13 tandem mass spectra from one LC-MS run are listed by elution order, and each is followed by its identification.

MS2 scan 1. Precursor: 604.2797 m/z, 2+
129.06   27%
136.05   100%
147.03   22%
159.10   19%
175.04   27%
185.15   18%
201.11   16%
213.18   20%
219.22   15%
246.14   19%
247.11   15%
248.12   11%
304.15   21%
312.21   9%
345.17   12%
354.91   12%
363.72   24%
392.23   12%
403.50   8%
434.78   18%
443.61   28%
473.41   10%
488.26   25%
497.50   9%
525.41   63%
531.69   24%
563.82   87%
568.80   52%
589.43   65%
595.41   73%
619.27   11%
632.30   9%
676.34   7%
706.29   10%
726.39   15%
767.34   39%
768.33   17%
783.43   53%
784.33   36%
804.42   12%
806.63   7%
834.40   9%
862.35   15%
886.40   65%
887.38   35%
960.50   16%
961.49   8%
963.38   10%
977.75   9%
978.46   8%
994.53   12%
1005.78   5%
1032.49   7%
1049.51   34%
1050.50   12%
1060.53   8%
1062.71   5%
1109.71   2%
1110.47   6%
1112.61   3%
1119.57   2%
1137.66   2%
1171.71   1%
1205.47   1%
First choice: ASYCGHTEIAR (prob. 0.90)
Assignments:
Imm-Y 136.05
b2 159.10
y1 175.04
y2 246.14
b3-H2O 304.15
y6(2+) 363.72
y7(2+) 392.23
y4 488.26
y9(2+) 525.41
y10(2+) 568.80
y5 589.43
parent-H2O(2+) 595.41
b6 619.27
y6 726.39
y7 783.43
y8 886.40
y8 iso1 887.38
y9-NH3 1032.49
y9 1049.51
y9 iso1 1050.50
y10-NH3 1119.57

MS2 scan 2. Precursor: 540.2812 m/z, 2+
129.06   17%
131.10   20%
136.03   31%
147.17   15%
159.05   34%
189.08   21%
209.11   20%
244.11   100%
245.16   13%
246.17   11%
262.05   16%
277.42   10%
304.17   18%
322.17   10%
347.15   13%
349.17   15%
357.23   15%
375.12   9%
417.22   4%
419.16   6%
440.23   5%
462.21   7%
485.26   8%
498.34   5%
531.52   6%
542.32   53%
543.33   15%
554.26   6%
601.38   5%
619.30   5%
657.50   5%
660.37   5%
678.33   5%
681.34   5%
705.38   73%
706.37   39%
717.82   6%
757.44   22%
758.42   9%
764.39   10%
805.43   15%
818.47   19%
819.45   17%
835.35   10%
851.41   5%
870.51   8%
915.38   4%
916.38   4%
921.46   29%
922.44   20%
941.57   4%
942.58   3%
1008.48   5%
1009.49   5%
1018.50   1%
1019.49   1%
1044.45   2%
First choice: ASCLYGQLPK (prob. 0.90)
Assignments:
y1-H2O 129.06
a2 131.10
Imm-Y 136.03
y1 147.17
b2 159.05
y2 244.11
b3 262.05
a4 347.15
y3 357.23
b4 375.12
y4 485.26
y5 542.32
y5 iso1 543.33
y6 705.38
y6 iso1 706.37
y7 818.47
b9-H2O 915.38
b9-NH3 916.38
y8 921.46
y8 iso1 922.44
y9 1008.48

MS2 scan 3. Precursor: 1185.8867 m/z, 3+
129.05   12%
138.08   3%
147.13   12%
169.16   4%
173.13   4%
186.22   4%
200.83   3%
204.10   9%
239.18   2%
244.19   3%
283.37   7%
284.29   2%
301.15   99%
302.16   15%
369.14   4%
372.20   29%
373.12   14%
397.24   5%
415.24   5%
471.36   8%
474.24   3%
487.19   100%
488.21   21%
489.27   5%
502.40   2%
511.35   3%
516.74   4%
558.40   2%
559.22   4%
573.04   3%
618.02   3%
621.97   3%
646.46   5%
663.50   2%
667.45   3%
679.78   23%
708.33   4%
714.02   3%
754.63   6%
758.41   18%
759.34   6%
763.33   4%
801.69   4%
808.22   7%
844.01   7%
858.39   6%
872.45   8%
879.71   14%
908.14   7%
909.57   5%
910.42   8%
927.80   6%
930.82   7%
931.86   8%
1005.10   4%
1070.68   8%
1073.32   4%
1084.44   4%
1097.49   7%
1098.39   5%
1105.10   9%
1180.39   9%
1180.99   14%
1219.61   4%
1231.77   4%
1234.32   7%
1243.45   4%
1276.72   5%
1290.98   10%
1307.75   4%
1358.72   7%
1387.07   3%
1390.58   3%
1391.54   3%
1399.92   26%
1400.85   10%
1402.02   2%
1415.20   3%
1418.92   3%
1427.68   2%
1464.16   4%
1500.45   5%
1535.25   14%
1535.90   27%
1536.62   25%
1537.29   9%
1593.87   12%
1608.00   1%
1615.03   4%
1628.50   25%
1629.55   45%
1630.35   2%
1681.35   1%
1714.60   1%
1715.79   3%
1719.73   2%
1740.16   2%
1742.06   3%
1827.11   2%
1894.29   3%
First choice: SRQDPGTDRTEDSGLAAGPPEAAGENFAPCSVAPGK (prob. 0.90)
Assignments:
y1-H2O 129.05
y1 147.13
y2 204.10
y3 301.15
y4 or b3 372.20
y9(2+) 415.24
y5 471.36
b4 487.19
b4 iso1 488.21
y6 558.40
b12(2+) 679.78
y8 758.41
y8 iso1 759.34
b16(2+) 844.01
b17(2+) 879.71
b18(2+) 908.14
b20(2+) 1005.10
b10-NH3 1097.49
b10-NH3 iso1 1098.39
b22(2+) or y34(3+) 1105.10
y12 1219.61
b11 1243.45
y13 1276.72
b26(2+) 1290.98
b28-H2O(2+) 1390.58
b28(2+) 1399.92
b13-H2O 1427.68
y32(2+) 1535.25
b33(2+) 1628.50

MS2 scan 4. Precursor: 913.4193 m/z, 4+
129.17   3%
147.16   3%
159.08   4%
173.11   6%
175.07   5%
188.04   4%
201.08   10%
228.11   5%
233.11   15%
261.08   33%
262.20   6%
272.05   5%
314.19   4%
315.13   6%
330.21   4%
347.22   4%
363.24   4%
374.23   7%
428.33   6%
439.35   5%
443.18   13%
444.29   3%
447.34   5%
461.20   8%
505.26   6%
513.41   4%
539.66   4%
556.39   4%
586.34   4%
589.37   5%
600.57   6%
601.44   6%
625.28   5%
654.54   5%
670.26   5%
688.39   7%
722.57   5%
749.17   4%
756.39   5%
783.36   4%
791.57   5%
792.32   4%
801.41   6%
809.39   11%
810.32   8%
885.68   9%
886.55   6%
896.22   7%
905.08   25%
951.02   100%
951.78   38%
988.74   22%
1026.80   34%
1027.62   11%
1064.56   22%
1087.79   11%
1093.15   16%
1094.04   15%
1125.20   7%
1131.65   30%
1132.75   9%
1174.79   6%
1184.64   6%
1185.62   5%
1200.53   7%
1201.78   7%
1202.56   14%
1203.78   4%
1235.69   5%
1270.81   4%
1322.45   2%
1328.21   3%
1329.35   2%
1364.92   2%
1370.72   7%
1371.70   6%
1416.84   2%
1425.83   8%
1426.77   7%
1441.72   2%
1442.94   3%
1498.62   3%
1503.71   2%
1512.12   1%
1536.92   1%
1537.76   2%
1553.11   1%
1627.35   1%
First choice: MELSLNIPVNHGPQEESCGSSQLHENSGSPETSR (prob. 0.90)
Assignments:
y1 175.07
a2 233.11
b2 261.08
y3 363.24
b3 374.23
b4-H2O 443.18
b4-H2O iso1 444.29
b4 461.20
y5 589.37
b6-H2O 670.26
b6 688.39
b7-H2O 783.36
b7 801.41
y25(3+) 885.68
y27(3+) 951.02
y28(3+) 988.74
y29(3+) 1026.80
y30(3+) 1064.56
y31(3+) 1093.15
y11 1200.53
y24(2+) 1270.81
y27(2+) 1425.83
y13 1441.72

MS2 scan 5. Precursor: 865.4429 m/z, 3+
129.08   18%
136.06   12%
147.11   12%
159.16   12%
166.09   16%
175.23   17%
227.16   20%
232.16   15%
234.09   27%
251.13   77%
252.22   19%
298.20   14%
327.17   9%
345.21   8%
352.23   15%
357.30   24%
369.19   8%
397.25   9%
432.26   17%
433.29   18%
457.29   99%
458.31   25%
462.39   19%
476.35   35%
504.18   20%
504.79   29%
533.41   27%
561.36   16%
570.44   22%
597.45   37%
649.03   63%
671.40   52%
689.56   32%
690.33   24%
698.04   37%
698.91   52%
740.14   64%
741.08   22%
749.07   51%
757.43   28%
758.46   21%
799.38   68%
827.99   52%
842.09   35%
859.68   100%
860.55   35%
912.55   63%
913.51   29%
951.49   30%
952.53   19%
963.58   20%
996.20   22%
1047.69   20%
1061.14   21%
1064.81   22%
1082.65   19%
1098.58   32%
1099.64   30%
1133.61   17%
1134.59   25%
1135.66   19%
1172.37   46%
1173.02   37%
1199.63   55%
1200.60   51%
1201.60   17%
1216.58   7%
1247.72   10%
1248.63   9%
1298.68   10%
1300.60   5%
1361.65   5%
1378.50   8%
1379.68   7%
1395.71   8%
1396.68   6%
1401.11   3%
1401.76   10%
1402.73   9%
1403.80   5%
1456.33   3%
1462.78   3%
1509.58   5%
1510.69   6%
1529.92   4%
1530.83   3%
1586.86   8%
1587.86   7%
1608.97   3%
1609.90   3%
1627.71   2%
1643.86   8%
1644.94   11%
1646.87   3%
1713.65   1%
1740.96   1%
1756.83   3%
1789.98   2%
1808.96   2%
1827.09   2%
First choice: RAVTTLDGHGGQCVTWLQTLPQGR (prob. 0.90)
Assignments:
a1 129.08
Imm-W 159.16
y1 175.23
y2 232.16
b3 327.17
y4 457.29
y4 iso1 458.31
b9(2+) 476.35
b10(2+) 504.79
b11(2+) 533.41
y5 570.44
b12(2+) 597.45
b13(2+) 649.03
y6 671.40
y19(3+) or b14-H2O(2+) 689.56
b14(2+) 698.04
b15(2+) 749.07
b7 757.43
y7 799.38
b16(2+) 842.09
parent-H2O(3+) 859.68
y8 912.55
y8 iso1 913.51
b9 951.49
b9 iso1 952.53
y9 1098.58
y21(2+) 1134.59
b22-H2O(2+) 1173.02
y10 1199.63
y10 iso1 1200.60
y11 1298.68
b14 1395.71
b14 iso1 1396.68
y12 1401.76
y12 iso1 1402.73
y13 1529.92
y13 iso1 1530.83
y14 1586.86
y14 iso1 1587.86
y15 1643.86
y15 iso1 1644.94

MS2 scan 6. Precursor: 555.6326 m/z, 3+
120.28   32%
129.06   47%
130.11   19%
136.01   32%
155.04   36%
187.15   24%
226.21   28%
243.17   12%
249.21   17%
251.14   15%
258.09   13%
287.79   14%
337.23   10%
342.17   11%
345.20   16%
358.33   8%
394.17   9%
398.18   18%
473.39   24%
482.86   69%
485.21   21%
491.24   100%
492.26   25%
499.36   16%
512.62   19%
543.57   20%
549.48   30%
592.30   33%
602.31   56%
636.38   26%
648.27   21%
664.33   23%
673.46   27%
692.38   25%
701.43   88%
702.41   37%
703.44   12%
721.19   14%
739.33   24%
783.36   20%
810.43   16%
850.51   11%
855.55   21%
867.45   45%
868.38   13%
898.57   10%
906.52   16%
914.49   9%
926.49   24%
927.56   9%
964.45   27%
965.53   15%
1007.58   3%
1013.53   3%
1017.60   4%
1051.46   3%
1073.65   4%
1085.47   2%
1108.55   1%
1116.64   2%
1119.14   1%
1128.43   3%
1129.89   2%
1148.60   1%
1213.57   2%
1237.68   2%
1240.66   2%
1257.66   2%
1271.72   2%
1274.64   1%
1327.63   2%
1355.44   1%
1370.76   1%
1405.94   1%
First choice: KGVLFGVPGAFTPGCSK (prob. 0.90)
Assignments:
Imm-F 120.28
y1-H2O 129.06
y3 337.23
y4 394.17
b4 398.18
y10(2+) 482.86
y5 491.24
y5 iso1 492.26
y6 592.30
b6 602.31
b13(2+) 636.38
a7 673.46
b7 701.43
b7 iso1 702.41
y7 739.33
y8 810.43
b9 855.55
y9 867.45
y9 iso1 868.38
b10 926.49
b10 iso1 927.56
y10 964.45
y10 iso1 965.53
b11 1073.65
b13 1271.72

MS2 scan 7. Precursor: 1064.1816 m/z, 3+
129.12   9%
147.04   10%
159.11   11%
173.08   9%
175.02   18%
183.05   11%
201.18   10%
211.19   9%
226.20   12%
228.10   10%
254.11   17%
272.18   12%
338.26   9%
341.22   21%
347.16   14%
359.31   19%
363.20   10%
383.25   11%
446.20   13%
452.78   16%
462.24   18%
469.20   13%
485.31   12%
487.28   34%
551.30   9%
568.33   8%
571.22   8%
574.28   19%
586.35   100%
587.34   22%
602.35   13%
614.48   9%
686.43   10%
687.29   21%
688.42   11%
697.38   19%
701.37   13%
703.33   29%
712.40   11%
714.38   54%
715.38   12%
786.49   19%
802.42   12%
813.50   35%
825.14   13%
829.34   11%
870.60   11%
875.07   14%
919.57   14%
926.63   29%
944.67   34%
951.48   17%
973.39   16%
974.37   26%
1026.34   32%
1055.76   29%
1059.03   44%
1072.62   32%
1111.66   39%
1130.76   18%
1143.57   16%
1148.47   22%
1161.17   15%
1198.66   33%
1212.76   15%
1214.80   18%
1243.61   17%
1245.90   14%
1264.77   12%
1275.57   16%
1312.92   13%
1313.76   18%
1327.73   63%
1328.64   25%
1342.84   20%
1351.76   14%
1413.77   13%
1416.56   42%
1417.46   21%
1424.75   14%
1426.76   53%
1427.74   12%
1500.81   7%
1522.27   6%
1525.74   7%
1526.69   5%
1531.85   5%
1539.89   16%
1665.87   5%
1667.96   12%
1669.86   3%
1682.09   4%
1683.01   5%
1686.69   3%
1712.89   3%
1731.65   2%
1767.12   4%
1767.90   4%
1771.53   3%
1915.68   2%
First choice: KPNIINFDTSLPTSHTYLGADMEEFHGR (prob. 0.90)
Molecular formula: C141H212N38O45S; Cleavages seen: 10 of 27; Order not fixed by the main ion series: I4-S10, P12-H15, Y17-L18, G19-D21, M22-G27
Assignments:
y1 175.02
b2 226.20
y25(3+) 951.48
y17(2+) 974.37
b10 1130.76
b21(2+) 1143.57
y10 1148.47
b11 1243.61
b23-H2O(2+) 1264.77
a13 1413.77
y12 or b13-NH3 1424.75
y13 1525.74
y13 iso1 1526.69
y27(2+) 1531.85
b15 1665.87
y15-H2O 1731.65
b16 1767.12

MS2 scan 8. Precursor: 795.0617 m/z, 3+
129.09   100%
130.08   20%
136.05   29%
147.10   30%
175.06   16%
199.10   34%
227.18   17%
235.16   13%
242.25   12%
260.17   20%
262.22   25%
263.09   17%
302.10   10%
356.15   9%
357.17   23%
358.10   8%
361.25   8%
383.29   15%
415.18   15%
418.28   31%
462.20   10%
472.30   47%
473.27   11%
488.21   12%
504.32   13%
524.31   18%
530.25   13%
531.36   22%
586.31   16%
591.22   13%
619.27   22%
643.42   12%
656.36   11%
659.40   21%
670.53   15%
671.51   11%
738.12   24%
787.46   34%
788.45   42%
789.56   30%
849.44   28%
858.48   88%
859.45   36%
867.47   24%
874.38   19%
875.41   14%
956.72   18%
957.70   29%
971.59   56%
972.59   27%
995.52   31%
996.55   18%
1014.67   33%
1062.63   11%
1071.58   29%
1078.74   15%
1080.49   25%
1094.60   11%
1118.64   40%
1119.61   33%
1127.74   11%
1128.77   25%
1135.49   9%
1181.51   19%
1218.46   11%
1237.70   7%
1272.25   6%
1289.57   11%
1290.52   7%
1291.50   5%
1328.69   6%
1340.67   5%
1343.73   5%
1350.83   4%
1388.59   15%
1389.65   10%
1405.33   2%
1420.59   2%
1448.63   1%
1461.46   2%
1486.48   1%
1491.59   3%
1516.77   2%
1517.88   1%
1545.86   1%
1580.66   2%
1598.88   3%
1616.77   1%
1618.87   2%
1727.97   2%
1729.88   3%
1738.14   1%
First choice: KLDDAIEDCTNAVKLDDTYIK (prob. 0.90)
Assignments:
y1-H2O 129.09
Imm-Y 136.05
y1 147.10
b2 242.25
y2 260.17
b3 357.17
b4 472.30
b4 iso1 473.27
y4 524.31
b6 656.36
y7-H2O 849.44
y7 867.47
y17(2+) 956.72
y8 995.52
y8 iso1 996.55
b19(2+) or y19-H2O(2+) 1062.63
y19(2+) 1071.58
y9 1094.60
b11 1218.46
b12 1289.57
b12 iso1 1290.52
b13 1388.59
b13 iso1 1389.65
b14 1516.77
b14 iso1 1517.88
y14-H2O 1580.66
y14 1598.88

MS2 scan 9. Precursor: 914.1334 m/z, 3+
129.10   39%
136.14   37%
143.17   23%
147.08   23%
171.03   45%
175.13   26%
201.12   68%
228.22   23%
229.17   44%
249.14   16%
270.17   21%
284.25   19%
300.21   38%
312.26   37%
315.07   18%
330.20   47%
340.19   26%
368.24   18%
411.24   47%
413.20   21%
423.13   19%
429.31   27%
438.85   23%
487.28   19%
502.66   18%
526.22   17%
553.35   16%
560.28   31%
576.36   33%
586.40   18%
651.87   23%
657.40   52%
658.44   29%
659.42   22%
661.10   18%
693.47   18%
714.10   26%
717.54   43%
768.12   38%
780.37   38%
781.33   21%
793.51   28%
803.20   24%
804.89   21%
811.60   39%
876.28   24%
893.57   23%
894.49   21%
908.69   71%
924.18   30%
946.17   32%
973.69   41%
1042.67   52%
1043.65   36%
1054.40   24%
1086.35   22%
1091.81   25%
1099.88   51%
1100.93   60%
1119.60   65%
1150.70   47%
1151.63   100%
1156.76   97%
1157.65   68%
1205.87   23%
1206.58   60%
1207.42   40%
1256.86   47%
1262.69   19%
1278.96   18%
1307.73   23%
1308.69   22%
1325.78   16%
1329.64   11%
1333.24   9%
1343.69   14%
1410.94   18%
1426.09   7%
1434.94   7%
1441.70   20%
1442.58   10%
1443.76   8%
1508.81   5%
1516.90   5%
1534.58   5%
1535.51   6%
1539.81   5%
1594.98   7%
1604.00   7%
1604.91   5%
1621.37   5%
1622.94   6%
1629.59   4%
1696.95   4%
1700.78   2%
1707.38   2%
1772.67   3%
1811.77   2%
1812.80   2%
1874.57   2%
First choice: DLTVLDHTRPTALTSPELSSWSASR (prob. 0.99)
Molecular formula: C118H190N34O41; Cleavages seen: 14 of 24; Order not fixed by the main ion series: D1-L2, H7-R9, P10-A12, P16-E17, S20-S24
Assignments:
y1 175.13
a2 201.12
b2 229.17
b3 330.20
b4-H2O 411.24
b4 429.31
b9(2+) 526.22
y10(2+) 560.28
b12-H2O(2+) 651.87
b6 657.40
b6 iso1 658.44
b12(2+) 661.10
y6 693.47
b13(2+) 717.54
b14(2+) 768.12
y7 780.37
y7 iso1 781.33
b15(2+) 811.60
y8 893.57
y19(2+) 1042.67
y20(2+) 1099.88
y10 1119.60
y21(2+) 1156.76
y11 1206.58
y11 iso1 1207.42
y23(2+) 1256.86
y12 1307.73
y12 iso1 1308.69
b14-H2O 1516.90
b15-H2O 1604.00

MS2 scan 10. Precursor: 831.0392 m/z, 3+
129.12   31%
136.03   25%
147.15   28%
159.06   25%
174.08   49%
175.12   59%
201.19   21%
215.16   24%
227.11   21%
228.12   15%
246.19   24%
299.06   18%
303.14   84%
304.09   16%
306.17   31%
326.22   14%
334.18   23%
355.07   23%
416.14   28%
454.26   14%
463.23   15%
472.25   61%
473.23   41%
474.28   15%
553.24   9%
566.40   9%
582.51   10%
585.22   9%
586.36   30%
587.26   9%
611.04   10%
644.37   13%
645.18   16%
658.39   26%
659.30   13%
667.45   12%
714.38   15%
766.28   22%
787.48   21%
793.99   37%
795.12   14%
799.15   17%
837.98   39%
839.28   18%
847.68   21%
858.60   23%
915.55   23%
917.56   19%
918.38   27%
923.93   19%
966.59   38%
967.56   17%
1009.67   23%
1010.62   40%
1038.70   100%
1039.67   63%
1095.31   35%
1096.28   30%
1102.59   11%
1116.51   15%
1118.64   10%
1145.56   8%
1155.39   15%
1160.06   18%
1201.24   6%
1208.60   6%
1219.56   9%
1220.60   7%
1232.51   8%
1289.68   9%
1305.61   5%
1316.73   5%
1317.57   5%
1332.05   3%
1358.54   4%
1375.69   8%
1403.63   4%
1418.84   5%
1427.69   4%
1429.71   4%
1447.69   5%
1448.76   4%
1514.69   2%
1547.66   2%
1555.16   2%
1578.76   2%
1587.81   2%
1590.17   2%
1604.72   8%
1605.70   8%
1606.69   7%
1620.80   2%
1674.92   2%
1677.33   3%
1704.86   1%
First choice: [+42.0106]-MELGSCLEGGREAAEEEGEPEVK (prob. 0.90)
Assignments:
y1-H2O 129.12
y1 147.15
b1 174.08
y2 246.19
b2 303.14
b3 416.14
y4-H2O 454.26
y4 472.25
y6 658.39
y6 iso1 659.30
y7 787.48
y15(2+) 793.99
y16(2+) 858.60
b17(2+) 917.56
y18(2+) 966.59
b19(2+) 1010.62
y20(2+) 1038.70
y21(2+) 1095.31
y10 1116.51
y12 1316.73
y12 iso1 1317.57
b13-NH3 1358.54
b13 1375.69
b14-NH3 1429.71
a15 1547.66
b16 1704.86

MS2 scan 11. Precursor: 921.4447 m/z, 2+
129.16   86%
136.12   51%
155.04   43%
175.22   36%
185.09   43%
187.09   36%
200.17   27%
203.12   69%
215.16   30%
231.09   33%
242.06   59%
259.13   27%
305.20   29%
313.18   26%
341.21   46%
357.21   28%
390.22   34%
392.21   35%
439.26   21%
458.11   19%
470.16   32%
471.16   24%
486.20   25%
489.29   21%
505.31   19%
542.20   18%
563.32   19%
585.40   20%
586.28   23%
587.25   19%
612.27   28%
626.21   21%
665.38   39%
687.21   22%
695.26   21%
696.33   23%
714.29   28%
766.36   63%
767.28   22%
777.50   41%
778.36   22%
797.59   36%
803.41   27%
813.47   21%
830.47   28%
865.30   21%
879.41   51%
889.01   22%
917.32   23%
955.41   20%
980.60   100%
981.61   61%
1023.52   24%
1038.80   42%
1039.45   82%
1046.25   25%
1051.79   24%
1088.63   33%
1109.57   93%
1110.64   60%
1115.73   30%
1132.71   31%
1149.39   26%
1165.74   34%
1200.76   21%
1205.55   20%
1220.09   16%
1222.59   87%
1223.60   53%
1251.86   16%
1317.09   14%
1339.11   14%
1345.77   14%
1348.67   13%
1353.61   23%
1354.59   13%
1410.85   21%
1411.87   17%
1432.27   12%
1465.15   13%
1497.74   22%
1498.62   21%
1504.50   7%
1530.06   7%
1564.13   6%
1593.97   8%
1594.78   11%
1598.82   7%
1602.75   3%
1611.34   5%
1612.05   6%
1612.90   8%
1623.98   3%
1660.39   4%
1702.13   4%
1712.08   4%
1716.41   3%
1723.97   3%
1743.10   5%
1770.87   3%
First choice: MVNSGMLETITGCISTGK (prob. 0.90)
Assignments:
y1-H2O 129.16
y2-NH3 187.09
a2 203.12
b2 231.09
y3 305.20
y4 392.21
b5 489.29
y5 505.31
y12(2+) 612.27
y7 665.38
y8 766.36
y8 iso1 767.28
y9 879.41
y10 980.60
y10 iso1 981.61
y11 1109.57
y11 iso1 1110.64
y12-NH3 1205.55
y12 1222.59
y12 iso1 1223.60
y13 1353.61
y13 iso1 1354.59
y15 1497.74
y15 iso1 1498.62
y16-NH3 1594.78

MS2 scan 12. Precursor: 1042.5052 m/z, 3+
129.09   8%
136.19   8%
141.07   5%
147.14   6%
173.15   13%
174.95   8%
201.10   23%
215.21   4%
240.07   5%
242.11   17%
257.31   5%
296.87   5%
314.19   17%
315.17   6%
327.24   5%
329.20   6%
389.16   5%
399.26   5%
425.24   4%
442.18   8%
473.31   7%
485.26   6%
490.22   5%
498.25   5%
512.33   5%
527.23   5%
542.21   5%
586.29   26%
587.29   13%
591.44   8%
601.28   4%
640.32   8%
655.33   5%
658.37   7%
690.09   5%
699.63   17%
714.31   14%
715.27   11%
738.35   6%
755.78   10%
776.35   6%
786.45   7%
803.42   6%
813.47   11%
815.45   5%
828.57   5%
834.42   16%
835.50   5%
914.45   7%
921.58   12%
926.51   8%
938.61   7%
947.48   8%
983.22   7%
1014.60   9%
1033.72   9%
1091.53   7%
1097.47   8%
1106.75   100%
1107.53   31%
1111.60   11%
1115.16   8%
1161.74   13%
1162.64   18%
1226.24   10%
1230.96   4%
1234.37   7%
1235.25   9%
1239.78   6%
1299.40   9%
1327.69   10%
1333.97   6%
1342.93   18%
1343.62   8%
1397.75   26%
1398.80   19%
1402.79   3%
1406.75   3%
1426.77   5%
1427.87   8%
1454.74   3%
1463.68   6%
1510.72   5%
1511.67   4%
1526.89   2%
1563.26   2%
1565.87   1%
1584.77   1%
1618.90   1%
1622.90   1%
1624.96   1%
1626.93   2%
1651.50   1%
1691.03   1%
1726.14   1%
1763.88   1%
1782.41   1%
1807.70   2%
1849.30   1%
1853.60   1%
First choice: SLLQSEQQPSWTDDLPLCHLSGVGSASNR (prob. 0.90)
Assignments:
a2 173.15
y1 174.95
b2 201.10
b3 314.19
b4-NH3 425.24
b4 442.18
b5-NH3 512.33
y6 591.44
b6-H2O 640.32
b6 658.37
y14(2+) 699.63
y15(2+) 755.78
b7 786.45
y16(2+) 813.47
y9 834.42
y9 iso1 835.50
b8 914.45
y18(2+) 921.58
y10 947.48
y19(2+) 1014.60
y21-H2O(2+) 1097.47
y21(2+) 1106.75
y22-H2O(2+) 1161.74
y24(2+) 1299.40
y25(2+) 1342.93
y14 1397.75
y14 iso1 1398.80
y26(2+) 1406.75

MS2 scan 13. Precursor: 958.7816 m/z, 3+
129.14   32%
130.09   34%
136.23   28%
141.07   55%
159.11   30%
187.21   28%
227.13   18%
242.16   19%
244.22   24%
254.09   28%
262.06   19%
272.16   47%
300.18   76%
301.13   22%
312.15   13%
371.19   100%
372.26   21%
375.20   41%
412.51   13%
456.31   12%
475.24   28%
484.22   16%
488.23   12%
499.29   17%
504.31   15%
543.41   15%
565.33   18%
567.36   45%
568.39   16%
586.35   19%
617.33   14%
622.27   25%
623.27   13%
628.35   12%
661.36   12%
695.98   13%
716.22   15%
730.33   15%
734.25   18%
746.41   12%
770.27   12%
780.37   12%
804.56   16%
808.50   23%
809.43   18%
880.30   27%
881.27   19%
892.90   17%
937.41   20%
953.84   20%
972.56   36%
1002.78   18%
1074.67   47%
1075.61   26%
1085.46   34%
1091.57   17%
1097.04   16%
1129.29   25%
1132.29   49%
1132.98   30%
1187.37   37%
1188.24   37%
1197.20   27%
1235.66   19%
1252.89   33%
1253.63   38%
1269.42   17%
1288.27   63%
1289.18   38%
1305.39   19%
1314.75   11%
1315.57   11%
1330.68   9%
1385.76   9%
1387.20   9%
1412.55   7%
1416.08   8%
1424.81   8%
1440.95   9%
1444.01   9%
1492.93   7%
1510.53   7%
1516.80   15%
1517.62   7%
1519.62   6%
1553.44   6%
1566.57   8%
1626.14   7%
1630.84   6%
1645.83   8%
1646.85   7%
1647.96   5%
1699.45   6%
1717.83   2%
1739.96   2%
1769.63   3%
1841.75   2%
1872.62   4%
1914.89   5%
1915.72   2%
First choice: LWALQDGFANLECVNDNYWFGRDK (prob. 0.90)
Assignments:
y1-H2O 129.14
y1-NH3 130.09
Imm-Y 136.23
Imm-W 159.11
y2 262.06
a2 272.16
b2 300.18
b3 371.19
b3 iso1 372.26
a4 456.31
y4 475.24
b4 484.22
y8(2+) or y13-H2O(3+) 543.41
y5 622.27
y5 iso1 623.27
y6 808.50
y14(2+) 880.30
y15(2+) 937.41
y16(2+) 972.56
y18(2+) 1074.67
y8 1085.46
y19(2+) 1132.29
y21(2+) 1252.89
y22(2+) 1288.27
y10 1314.75
y10 iso1 1315.57
y12 1516.80
y12 iso1 1517.62
y13 1645.83
y13 iso1 1646.85
y15 1872.62

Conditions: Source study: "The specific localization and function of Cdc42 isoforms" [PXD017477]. The sample comes from Homo sapiens. The study asks whether the two splice isoforms of CDC42, the ubiquitous (CDC42u) and the brain isoform (CDC42b), bind different partners. GFP-tagged constitutively active forms of each isoform, and a GFP-only control, were expressed in HEK cells and pulled down with GFP-Trap beads. Co-precipitated proteins were identified by LC-MS/MS with 4 replicates per condition. Recorded for this sample: strain: HEK; material: cell lysate; extract: GFP-Trap immunoprecipitation, on-bead trypsin/LysC digest; time: 2 days after transfection. Enzymatic digestion was performed using trypsin. The measurements used Orbitrap Fusion as the mass spectrometer and HCD for fragmentation. Fragments were measured at unit resolution, so match them within 0.5 m/z.